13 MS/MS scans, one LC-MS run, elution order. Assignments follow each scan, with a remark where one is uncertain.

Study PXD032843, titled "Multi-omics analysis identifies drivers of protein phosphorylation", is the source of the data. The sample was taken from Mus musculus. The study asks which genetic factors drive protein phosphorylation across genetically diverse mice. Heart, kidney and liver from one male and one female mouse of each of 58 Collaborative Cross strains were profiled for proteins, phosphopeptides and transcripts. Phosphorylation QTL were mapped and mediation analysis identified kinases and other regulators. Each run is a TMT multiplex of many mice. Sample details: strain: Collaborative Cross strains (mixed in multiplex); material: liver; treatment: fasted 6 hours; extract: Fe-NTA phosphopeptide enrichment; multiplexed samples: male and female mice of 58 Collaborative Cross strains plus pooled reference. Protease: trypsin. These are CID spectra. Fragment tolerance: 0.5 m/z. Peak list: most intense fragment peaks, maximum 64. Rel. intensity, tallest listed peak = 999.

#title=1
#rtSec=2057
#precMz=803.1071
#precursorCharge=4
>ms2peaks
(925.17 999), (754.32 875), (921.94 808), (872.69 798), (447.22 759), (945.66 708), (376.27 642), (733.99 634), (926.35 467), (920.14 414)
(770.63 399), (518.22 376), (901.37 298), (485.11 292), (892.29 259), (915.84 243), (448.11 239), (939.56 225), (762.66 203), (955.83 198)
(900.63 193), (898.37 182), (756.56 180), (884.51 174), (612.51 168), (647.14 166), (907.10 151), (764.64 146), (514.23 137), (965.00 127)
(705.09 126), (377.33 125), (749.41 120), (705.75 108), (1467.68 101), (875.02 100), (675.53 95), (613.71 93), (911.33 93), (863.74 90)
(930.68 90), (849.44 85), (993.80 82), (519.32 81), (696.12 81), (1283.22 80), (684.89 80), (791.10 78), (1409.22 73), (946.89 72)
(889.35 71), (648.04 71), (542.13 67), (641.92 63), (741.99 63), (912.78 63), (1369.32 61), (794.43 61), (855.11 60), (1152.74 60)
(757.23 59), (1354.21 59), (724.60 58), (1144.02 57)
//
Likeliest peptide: [+229.1629]-NST[+79.9663]PSEPDSGQGPPAEEEEGEEEAAK[+229.1629] (35%) or [+229.1629]-NS[+79.9663]TPSEPDSGQGPPAEEEEGEEEAAK[+229.1629] (35%) or [+229.1629]-NSTPS[+79.9663]EPDSGQGPPAEEEEGEEEAAK[+229.1629] (10%) or other (20%)
Observed mass: 3208.399 Da
Fragment matches (best match):
376.27 → y1
377.33 → y1 iso1
447.22 → y2
448.11 → y2 iso1
514.23 → b3-H3PO4
518.22 → y3
519.32 → y3 iso1
647.14 → y4
648.04 → y4 iso1
675.53 → y10++
684.89 → b12-H3PO4++
872.69 → y14++
901.37 → y15++
921.94 → b16-H2O++
925.17 → b6
926.35 → b6 iso1
930.68 → b16++
955.83 → y16-H2O++
965.00 → y16++
993.80 → y17++
1144.02 → b20-H2O++

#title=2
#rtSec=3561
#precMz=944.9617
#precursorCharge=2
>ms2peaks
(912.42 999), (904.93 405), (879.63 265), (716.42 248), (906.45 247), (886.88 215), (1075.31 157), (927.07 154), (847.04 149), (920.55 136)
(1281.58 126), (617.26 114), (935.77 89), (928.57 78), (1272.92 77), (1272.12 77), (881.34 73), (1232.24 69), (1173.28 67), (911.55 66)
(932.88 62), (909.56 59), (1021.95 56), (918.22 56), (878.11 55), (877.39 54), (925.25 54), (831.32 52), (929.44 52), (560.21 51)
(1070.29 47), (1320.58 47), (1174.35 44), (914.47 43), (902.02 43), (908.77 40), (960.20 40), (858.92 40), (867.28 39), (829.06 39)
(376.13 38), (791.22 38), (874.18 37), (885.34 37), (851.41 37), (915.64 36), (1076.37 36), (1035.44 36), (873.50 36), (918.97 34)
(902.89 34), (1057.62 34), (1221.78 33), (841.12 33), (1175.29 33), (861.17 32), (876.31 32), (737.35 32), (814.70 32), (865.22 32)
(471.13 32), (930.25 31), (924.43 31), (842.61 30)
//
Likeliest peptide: [+229.1629]-TAS[+79.9663]C[+57.0215]SELDVGPSK[+229.1629] (60%) or [+229.1629]-T[+79.9663]ASC[+57.0215]SELDVGPSK[+229.1629] (25%) or [+229.1629]-TASC[+57.0215]S[+79.9663]ELDVGPSK[+229.1629] (15%)
Observed mass: 1887.909 Da
Fragment matches (best match):
376.13 → y1
471.13 → b3-H3PO4
560.21 → y3
617.26 → y4
716.42 → y5
831.32 → y6
847.04 → b6-H3PO4
927.07 → b6-H2O
935.77 → parent-H2O++
1075.31 → b8-H3PO4
1076.37 → b8-H3PO4 iso1
1173.28 → b8
1320.58 → y10

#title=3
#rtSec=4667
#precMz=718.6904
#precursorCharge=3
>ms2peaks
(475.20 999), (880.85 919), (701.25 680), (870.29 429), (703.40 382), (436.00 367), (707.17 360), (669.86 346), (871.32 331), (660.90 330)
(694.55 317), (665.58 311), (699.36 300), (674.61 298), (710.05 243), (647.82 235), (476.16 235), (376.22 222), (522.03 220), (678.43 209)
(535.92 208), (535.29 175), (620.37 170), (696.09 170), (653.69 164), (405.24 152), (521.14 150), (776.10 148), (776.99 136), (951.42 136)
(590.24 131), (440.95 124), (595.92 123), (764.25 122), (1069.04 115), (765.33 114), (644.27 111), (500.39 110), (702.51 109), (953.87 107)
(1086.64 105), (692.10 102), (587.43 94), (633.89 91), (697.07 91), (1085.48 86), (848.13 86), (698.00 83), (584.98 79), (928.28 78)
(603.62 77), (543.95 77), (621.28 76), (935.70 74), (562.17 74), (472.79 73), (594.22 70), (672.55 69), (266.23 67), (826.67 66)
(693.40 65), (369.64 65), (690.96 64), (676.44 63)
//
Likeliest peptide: [+229.1629]-AM[+15.9949]T[+79.9663]M[+15.9949]PPVSQPEGSIVLR (60%) or [+229.1629]-AM[+15.9949]TM[+15.9949]PPVS[+79.9663]QPEGSIVLR (25%)
Observed mass: 2153.049 Da
Fragment matches (best match):
436.00 → y8++
500.39 → y4
587.43 → y5
633.89 → b9-H2O++
644.27 → y6
678.43 → b4-H3PO4
707.17 → b11-H3PO4++
870.29 → y8
1085.48 → y10

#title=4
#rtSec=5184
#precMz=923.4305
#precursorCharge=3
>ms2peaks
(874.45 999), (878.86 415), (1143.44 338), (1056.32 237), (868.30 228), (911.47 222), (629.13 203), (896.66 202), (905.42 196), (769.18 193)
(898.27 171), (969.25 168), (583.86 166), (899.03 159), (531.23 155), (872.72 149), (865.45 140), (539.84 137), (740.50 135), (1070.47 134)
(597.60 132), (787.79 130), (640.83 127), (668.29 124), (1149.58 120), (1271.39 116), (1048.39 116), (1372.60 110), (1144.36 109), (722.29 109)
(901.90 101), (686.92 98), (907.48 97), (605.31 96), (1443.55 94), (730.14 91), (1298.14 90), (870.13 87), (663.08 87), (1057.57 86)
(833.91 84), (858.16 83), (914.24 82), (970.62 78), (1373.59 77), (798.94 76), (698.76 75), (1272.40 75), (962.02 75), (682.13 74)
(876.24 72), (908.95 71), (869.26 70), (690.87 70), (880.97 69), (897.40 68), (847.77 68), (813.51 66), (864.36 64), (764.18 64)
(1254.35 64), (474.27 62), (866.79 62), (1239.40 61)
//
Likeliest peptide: [+229.1629]-FHDTSS[+79.9663]PLMATQSSAETHWAVR (60%) or [+229.1629]-FHDTS[+79.9663]SPLMATQSSAETHWAVR (35%)
Observed mass: 2767.270 Da
Fragment matches (best match):
531.23 → y4
597.60 → b8++
629.13 → b3
663.08 → b9++
668.29 → y5
686.92 → y12++
698.76 → b10++
722.29 → y13++
730.14 → b4
764.18 → b12-H3PO4++
769.18 → y6
787.79 → y14++
813.51 → b12++
847.77 → b13-H2O++
865.45 → b21+++
898.27 → y7
969.25 → y8
1056.32 → y9
1070.47 → y19++ or b18-H3PO4++
1143.44 → y10
1144.36 → y10 iso1
1254.35 → y11-NH3
1271.39 → y11
1272.40 → y11 iso1
1372.60 → y12
1373.59 → y12 iso1
1443.55 → y13

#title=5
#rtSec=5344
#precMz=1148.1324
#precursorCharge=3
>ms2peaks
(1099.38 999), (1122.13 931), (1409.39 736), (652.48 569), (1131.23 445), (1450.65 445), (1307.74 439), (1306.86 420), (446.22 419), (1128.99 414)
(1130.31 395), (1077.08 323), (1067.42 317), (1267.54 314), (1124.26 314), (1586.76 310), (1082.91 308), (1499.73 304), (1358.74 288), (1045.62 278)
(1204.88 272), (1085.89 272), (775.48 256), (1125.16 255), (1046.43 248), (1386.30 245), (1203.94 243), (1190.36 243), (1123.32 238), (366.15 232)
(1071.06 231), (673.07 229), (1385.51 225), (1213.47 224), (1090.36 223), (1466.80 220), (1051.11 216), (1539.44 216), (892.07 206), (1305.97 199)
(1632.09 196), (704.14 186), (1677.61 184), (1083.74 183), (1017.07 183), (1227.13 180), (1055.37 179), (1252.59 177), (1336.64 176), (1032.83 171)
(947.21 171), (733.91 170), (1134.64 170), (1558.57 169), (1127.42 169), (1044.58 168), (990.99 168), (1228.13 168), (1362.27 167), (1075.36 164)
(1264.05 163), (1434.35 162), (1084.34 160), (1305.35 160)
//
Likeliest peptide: [+229.1629]-TDPDHYETDYTTGGES[+79.9663]C[+57.0215]EELEEDWVR (55%) or [+229.1629]-TDPDHYETDYT[+79.9663]TGGESC[+57.0215]EELEEDWVR (20%) or [+229.1629]-TDPDHYETDYTT[+79.9663]GGESC[+57.0215]EELEEDWVR (10%)
Observed mass: 3441.375 Da
Fragment matches (best match):
446.22 → b2
652.48 → b9++
704.14 → y5
733.91 → b10++
892.07 → b14++
990.99 → b16-H3PO4++
1075.36 → y8
1305.97 → b20++
1385.51 → b22-H3PO4++
1434.35 → b22++
1450.65 → y23++
1466.80 → b10

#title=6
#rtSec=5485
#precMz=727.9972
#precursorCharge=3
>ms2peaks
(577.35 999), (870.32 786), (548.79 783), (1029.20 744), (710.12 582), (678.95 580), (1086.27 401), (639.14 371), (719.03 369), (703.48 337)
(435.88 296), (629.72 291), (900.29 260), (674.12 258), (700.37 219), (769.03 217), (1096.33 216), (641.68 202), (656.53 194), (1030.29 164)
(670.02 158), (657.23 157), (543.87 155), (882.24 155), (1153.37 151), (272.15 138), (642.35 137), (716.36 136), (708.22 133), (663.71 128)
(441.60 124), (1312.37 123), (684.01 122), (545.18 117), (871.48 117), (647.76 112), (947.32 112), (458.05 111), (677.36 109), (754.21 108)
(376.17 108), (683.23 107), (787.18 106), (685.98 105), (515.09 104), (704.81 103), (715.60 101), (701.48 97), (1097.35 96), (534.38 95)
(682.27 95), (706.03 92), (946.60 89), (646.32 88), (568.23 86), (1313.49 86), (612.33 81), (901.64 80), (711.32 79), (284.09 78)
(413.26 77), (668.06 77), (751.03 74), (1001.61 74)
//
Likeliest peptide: [+229.1629]-S[+79.9663]C[+57.0215]ETLEGPEPVESWPR (85%) or [+229.1629]-SC[+57.0215]ET[+79.9663]LEGPEPVESWPR (15%)
Calculated mass: 2180.9652 Da
Backbone bonds with an ion: 10 of 15
Observed mass: 2180.970 Da
Stretches of unproven order: S1-E3, P8-E9, P10-V11, P15-R16
Fragment matches (best match):
272.15 → y2
458.05 → y3
545.18 → y4
548.79 → y9++
568.23 → y10-H2O++
577.35 → y10++
641.68 → y11++
647.76 → b9-H2O++
656.53 → b9++ or b10-H3PO4++
668.06 → b3-H2O
674.12 → y5
685.98 → b3
769.03 → b4-H2O
787.18 → b4
870.32 → y7
871.48 → y7 iso1
882.24 → b5-H2O
900.29 → b5
1029.20 → b6
1030.29 → b6 iso1
1086.27 → b7
1096.33 → y9
1097.35 → y9 iso1
1153.37 → y10
1312.37 → b9
1313.49 → b9 iso1

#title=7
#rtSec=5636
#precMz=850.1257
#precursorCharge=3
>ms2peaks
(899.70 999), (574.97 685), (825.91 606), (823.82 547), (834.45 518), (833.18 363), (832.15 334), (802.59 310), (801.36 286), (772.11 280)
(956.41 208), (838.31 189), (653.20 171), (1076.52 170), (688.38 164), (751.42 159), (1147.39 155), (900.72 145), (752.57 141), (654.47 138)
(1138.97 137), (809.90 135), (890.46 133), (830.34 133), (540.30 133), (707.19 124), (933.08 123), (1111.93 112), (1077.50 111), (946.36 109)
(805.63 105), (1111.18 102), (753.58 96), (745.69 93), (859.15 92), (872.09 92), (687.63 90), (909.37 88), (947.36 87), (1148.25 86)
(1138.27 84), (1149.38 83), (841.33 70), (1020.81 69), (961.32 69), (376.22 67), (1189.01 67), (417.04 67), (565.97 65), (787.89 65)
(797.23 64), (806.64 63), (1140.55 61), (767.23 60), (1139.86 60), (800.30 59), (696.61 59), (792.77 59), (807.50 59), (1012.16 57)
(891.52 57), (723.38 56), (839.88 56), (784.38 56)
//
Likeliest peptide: [+229.1629]-S[+79.9663]LQLPASPAPEPSTRPAYK[+229.1629] (90%) or [+229.1629]-SLQLPAS[+79.9663]PAPEPSTRPAYK[+229.1629] (10%)
Calculated mass: 2547.3504 Da
Backbone bonds with an ion: 6 of 18
Observed mass: 2547.355 Da
Stretches of unproven order: S1-L4, P5-S7, P8-A9, P10-E11, P12-R15, P16-Y18
Fragment matches (best match):
376.22 → y1
540.30 → b3-H3PO4
574.97 → y8++
688.38 → y10++
707.19 → y4
751.42 → b4
772.11 → y12++
830.34 → b5-H2O
834.45 → b14-H2O++
899.70 → y15++
956.41 → y16++ or b17-H3PO4++
1076.52 → y18++ or b9-H3PO4

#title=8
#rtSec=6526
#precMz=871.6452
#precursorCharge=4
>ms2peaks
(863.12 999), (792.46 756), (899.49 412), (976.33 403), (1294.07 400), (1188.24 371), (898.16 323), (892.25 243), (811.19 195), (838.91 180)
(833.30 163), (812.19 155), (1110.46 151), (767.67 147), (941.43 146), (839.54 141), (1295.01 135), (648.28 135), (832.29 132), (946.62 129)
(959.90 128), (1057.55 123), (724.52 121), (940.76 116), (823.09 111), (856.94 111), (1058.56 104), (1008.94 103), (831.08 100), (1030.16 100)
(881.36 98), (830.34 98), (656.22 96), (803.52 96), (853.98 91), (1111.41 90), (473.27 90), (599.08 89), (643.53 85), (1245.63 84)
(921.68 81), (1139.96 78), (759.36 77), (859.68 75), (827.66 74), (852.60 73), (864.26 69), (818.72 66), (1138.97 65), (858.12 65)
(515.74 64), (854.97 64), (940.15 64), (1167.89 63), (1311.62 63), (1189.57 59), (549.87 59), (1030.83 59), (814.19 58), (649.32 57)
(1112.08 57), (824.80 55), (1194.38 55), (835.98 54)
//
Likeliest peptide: [+229.1629]-YSPAYSPDPYYASESEYWTYHGS[+79.9663]PK[+229.1629] (65%) or [+229.1629]-YSPAYSPDPYYASESEYWTY[+79.9663]HGSPK[+229.1629] (25%)
Observed mass: 3482.552 Da
Fragment matches (best match):
473.27 → y2
549.87 → y7++
648.28 → b4
649.32 → b4 iso1
811.19 → b5
832.29 → y11++
863.12 → y19+++
898.16 → b6
899.49 → y6-H3PO4
940.76 → y13++
976.33 → y14++
1057.55 → y15++
1110.46 → b8
1111.41 → b8 iso1
1189.57 → b9-H2O

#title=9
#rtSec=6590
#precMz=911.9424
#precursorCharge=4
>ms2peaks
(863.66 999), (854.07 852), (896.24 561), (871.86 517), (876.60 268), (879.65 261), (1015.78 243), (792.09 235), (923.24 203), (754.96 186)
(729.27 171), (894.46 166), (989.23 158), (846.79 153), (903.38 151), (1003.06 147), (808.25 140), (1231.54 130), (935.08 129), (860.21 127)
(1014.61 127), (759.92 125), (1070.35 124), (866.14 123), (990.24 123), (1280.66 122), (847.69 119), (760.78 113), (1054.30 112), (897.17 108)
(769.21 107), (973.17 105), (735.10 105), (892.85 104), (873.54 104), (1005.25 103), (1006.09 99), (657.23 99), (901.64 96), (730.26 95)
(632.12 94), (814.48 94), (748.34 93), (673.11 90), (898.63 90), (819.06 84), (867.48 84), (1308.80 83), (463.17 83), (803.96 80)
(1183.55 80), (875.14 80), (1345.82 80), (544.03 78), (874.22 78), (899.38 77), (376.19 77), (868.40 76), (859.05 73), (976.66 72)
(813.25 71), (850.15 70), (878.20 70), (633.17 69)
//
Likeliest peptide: [+229.1629]-AEEGLM[+15.9949]LPPHES[+79.9663]PK[+229.1629]DDMESHLDGSLISR (85%) or other (15%)
Calculated mass: 3643.7305 Da
Backbone bonds with an ion: 5 of 27
Observed mass: 3643.740 Da
Stretches of unproven order: A1-L7, H10-H20, L21-D22, G23-R28
Fragment matches:
632.12 → y6
759.92 → b12-H3PO4++
808.25 → b13-H3PO4++
854.07 → y20+++
860.21 → y8
896.24 → b20-H3PO4+++
989.23 → b7
990.24 → b7 iso1
1183.55 → b9
1231.54 → y19++

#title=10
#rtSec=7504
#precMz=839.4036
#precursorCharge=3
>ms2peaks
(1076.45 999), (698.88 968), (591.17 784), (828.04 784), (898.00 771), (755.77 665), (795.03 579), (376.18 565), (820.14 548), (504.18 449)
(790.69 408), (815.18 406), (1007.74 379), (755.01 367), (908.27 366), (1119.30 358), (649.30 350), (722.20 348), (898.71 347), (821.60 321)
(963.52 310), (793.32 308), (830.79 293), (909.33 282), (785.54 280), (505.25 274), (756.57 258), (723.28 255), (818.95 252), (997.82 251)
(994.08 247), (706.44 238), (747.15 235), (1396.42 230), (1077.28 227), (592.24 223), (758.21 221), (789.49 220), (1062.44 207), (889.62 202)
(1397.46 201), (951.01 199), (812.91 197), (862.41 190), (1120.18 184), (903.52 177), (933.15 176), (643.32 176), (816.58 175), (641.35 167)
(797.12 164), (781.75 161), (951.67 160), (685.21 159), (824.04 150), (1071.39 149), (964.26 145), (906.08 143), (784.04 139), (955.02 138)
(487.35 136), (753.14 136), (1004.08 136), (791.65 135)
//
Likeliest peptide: [+229.1629]-EANNC[+57.0215]SS[+79.9663]PAGVLVDAMSQK[+229.1629] (70%) or [+229.1629]-EANNC[+57.0215]S[+79.9663]SPAGVLVDAMSQK[+229.1629] (25%)
Observed mass: 2515.189 Da
Fragment matches (best match):
376.18 → y1
504.18 → y2
591.17 → y3
592.24 → y3 iso1
649.30 → b10++
698.88 → b11++
706.44 → b12-H3PO4++
722.20 → y4
755.01 → b12++
793.32 → y5
862.41 → b14++
898.00 → b15++
908.27 → y6
963.52 → b16++
997.82 → b17-H2O++
1071.39 → b8-H3PO4 or b18++
1396.42 → b11
1397.46 → b11 iso1

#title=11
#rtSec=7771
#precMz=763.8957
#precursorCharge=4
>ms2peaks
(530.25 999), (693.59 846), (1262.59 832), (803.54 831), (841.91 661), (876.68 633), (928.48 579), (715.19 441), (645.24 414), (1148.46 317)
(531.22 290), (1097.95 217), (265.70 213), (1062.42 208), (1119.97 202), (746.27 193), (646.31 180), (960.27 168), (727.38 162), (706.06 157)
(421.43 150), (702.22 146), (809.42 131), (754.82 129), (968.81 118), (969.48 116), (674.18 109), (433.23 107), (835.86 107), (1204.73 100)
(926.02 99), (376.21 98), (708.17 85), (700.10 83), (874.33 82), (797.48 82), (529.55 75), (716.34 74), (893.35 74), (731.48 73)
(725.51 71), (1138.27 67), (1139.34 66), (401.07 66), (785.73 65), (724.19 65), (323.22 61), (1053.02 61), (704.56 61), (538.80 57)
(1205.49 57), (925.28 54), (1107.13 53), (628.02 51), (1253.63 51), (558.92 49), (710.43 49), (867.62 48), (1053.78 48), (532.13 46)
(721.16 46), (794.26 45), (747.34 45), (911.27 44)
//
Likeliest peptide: [+229.1629]-VLTPTQVM[+15.9949]NRPSS[+79.9663]ISWDGLDPGK[+229.1629] (30%) or [+229.1629]-VLT[+79.9663]PTQVM[+15.9949]NRPSSISWDGLDPGK[+229.1629] (25%) or [+229.1629]-VLTPTQVM[+15.9949]NRPS[+79.9663]SISWDGLDPGK[+229.1629] (25%) or [+229.1629]-VLTPTQVM[+15.9949]NRPSSIS[+79.9663]WDGLDPGK[+229.1629] (10%)
Observed mass: 3051.554 Da
Fragment matches (best match):
265.70 → y3++
323.22 → y4++
376.21 → y1
433.23 → y2
530.25 → y3
531.22 → y3 iso1
645.24 → y4
646.31 → y4 iso1
693.59 → b10++ or y11-H3PO4++
797.48 → y6-H2O
876.68 → b14-H3PO4++
925.28 → b14++
968.81 → b15++ or b7
1053.02 → b16-H2O++
1062.42 → b16++
1119.97 → b17++
1148.46 → b18++
1204.73 → b19++
1262.59 → b20++

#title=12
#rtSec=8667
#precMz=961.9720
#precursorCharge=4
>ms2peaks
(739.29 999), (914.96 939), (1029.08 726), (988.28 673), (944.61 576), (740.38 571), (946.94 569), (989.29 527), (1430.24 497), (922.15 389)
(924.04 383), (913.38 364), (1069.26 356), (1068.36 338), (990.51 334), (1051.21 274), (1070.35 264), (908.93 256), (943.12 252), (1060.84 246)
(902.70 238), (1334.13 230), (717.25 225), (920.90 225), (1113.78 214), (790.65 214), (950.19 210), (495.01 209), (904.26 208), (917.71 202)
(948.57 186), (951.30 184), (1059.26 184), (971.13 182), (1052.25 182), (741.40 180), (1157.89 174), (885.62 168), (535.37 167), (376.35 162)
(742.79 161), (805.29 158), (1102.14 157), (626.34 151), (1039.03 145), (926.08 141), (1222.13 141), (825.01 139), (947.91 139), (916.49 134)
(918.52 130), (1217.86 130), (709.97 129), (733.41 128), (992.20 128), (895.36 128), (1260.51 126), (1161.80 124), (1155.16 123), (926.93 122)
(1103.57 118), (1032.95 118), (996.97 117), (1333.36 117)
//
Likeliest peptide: [+229.1629]-DLPAIPGVTS[+79.9663]PTSDEPPMQASQSQLPSSPEDK[+229.1629] (25%) or [+229.1629]-DLPAIPGVTSPTSDEPPMQAS[+79.9663]QSQLPSSPEDK[+229.1629] (10%) or [+229.1629]-DLPAIPGVTSPTSDEPPMQASQS[+79.9663]QLPSSPEDK[+229.1629] (10%) or other (55%)
Observed mass: 3843.859 Da
Fragment matches (best match):
376.35 → y1
626.34 → b4
717.25 → y4
739.29 → b5
740.38 → b5 iso1
895.36 → b16-H3PO4++ or b15++
988.28 → y7
989.29 → y7 iso1
1157.89 → b20++
1260.51 → b10

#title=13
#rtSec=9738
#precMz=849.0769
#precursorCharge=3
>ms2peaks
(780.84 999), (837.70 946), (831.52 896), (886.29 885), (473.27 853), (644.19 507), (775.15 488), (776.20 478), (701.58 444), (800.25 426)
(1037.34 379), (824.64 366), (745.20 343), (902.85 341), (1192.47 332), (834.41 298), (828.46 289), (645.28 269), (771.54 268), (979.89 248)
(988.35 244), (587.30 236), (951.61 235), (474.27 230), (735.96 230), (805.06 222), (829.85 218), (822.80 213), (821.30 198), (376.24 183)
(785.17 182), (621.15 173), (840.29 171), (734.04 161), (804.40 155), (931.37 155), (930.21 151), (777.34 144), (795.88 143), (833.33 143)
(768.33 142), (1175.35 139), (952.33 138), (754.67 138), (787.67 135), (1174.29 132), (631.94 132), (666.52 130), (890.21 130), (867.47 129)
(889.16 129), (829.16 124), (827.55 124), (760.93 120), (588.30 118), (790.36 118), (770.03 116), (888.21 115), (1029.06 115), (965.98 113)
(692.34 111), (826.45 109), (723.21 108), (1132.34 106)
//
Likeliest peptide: [+229.1629]-YFDS[+79.9663]FGDLSSASAIMGNPK[+229.1629] (35%) or [+229.1629]-YFDSFGDLSSAS[+79.9663]AIMGNPK[+229.1629] (20%) or [+229.1629]-YFDSFGDLSS[+79.9663]ASAIMGNPK[+229.1629] (20%) or [+229.1629]-YFDSFGDLS[+79.9663]SASAIMGNPK[+229.1629] (15%)
Observed mass: 2544.209 Da
Fragment matches (best match):
376.24 → y1
473.27 → y2
474.27 → y2 iso1
587.30 → y3
588.30 → y3 iso1
644.19 → y4
645.28 → y4 iso1
701.58 → b11-H3PO4++
745.20 → b12-H3PO4++
775.15 → y5
829.16 → b13++
886.29 → b14++
888.21 → y6
902.85 → b15-H3PO4++
951.61 → b15++
979.89 → b16++
1037.34 → b17++